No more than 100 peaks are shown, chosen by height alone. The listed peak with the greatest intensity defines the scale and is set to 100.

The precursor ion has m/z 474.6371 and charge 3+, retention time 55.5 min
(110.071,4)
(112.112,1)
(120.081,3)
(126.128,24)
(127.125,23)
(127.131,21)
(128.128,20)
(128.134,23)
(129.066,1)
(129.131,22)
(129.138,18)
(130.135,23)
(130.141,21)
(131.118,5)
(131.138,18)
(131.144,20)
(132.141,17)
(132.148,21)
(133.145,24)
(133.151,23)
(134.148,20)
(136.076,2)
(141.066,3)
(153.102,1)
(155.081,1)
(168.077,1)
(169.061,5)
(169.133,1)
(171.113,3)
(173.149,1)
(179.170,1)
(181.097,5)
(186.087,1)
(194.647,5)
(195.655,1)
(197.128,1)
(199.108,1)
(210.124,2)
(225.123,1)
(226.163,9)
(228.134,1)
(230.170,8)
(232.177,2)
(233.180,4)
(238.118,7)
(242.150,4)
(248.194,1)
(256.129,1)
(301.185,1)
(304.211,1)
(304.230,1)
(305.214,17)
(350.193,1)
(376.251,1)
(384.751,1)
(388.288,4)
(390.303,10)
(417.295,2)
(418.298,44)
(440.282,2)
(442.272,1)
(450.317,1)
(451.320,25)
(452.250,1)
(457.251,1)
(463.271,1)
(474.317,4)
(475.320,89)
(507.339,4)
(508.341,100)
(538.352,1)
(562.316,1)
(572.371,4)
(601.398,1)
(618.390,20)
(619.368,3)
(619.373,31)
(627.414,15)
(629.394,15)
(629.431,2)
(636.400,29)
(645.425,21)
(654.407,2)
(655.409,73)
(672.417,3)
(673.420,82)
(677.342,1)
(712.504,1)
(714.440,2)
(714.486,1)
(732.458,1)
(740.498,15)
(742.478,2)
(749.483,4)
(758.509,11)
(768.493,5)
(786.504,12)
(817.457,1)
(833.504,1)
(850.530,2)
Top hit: (tmtpro)-LGPTLQGK(tmtpro) (99%)
Modifications: a TMTpro tag on the N-terminus and a TMTpro tag on K8
Mass error: -0.3 ppm
Explained intensity: 79%
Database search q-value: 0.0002
Protein: Glycogen debranching enzyme (Agl, A6HVA9)
Annotated peaks: 126.128: reporter, 127.125: reporter, 127.131: reporter, 128.128: reporter, 128.134: reporter, 129.131: reporter, 129.138: reporter, 130.135: reporter, 130.141: reporter, 131.138: reporter, 131.144: reporter, 132.141: reporter, 132.148: reporter, 133.145: reporter, 133.151: reporter, 134.148: reporter, 155.081: internal GP, 171.113: internal PT-CO, 181.097: internal PT-H2O, 186.087: internal QG, 199.108: internal PT, 226.163: y1^2, 238.118: internal GPT-H2O, 242.150: internal LQ, 256.129: internal GPT, 305.214: cleaved tag, 390.303: a1, 418.298: b1, 451.320: y1, 508.341: y2, 572.371: b3, 618.390: y3-H2O, 619.373: y3-NH3, 636.400: y3, 645.425: a4, 655.409: b4-H2O, 673.420: b4, 732.458: y4-NH3, 749.483: y4, 758.509: a5, 768.493: b5-H2O, 786.504: b5, 833.504: y5-NH3, 850.530: y5

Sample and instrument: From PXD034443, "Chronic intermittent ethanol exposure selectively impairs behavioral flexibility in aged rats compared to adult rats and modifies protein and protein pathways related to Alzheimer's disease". Source species: Rattus norvegicus. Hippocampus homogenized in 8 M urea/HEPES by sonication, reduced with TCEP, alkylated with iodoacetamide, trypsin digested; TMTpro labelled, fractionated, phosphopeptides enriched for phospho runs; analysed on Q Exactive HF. Conditions of this sample: material: hippocampus; time: young adult (8 weeks old at start); tmt mix: ethanol gavage and water gavage rats; fraction: 16. Proteins were proteolysed with trypsin. Acquired on Q Exactive HF.